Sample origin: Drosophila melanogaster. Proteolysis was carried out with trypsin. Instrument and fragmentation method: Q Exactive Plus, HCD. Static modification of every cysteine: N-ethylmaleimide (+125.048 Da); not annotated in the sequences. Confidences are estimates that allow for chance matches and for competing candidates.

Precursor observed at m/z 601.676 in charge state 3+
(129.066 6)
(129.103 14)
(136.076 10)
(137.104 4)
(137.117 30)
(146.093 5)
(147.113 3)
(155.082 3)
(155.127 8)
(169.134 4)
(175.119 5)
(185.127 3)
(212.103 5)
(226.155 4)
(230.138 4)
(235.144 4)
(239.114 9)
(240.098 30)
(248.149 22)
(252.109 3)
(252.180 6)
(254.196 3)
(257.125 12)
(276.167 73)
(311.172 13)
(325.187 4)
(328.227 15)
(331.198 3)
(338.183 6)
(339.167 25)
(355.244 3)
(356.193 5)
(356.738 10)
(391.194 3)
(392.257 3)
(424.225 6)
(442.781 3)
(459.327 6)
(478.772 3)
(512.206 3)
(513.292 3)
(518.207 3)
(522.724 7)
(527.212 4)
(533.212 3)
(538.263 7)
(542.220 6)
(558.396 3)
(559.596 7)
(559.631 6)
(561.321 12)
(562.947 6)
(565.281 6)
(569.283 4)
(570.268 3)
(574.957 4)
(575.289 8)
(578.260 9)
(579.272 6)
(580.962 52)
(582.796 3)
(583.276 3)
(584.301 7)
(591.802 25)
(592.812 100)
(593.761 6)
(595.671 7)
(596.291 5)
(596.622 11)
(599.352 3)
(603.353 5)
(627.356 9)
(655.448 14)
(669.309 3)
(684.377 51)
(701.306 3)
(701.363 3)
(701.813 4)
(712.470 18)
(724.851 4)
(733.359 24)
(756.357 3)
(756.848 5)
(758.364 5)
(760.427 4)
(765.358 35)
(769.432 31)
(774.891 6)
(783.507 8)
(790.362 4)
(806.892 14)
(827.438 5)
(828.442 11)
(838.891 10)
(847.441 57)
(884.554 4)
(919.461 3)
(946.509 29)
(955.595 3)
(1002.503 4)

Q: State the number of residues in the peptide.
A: 17 residues long.

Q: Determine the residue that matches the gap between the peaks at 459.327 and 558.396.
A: The residue matching the gap of 99.069 is valine (V), residue mass 99.068.

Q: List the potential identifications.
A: {"EK[Label:13C(6)15N(2)]PVQEEATAGPVAK[Label:13C(6)15N(2)]PK[Label:13C(6)15N(2)]": "99%"}

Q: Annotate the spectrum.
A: y1-H2O+ at 137.12; y1+ at 155.13; b2-H2O+ at 248.15; y2+ at 252.18; y6++ at 328.23; y7++ at 356.74; y8++ at 392.26; y9++ at 442.78; y4+ at 459.33; y15+++ at 513.29; y5+ at 558.40; parent-H2O+++ at 595.67; y6+ at 655.45; y7+ at 712.47; y15-H2O++ at 760.43; y15++ at 769.43; y8+ at 783.51; y9+ at 884.55; b8+ at 919.46; y10+ at 955.60; b9-H2O+ at 1002.50